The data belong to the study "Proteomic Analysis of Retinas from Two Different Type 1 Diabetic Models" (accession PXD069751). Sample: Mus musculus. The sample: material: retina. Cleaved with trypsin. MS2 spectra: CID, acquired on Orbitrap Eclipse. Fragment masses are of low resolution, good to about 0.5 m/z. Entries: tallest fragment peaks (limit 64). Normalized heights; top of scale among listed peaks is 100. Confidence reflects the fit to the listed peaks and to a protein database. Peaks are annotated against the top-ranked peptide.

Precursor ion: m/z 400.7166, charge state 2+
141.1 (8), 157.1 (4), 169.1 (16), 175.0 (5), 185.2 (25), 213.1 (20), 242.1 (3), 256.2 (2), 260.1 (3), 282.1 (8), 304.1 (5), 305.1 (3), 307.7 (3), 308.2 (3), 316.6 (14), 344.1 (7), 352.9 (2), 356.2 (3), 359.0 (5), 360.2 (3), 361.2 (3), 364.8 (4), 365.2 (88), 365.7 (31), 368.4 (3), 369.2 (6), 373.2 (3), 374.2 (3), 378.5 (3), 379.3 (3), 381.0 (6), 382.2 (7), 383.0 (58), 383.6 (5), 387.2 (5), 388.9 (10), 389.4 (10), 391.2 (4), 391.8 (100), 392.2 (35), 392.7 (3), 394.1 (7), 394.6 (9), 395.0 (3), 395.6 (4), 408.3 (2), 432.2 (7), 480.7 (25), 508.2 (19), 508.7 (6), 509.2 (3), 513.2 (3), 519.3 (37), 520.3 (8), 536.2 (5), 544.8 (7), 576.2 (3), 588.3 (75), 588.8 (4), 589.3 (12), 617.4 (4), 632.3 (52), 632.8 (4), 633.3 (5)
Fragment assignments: 391.8 -> parent-H2O++; 365.2 -> y6++; 632.3 -> y5; 519.3 -> y4; 169.1 -> b2; 316.6 -> y5++; 141.1 -> a2; 282.1 -> b3; 520.3 -> y4 iso1; 432.2 -> y3; 369.2 -> b4; 175.0 -> y1; 304.1 -> y2; 157.1 -> y1-H2O
Candidate peptides:
1. APLSQER - secure, 99%
Modifications: none | Elemental formula: C33H57N11O12 | Monoisotopic mass: 799.4188 Da | Matched intensity: 43% | Bonds covered: 6 of 6 | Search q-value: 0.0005 | From protein: Basigin (Bsg, P18572) | Residues: 28-34 | Neutral mass: 799.419 Da | Residues whose order the peaks leave open: none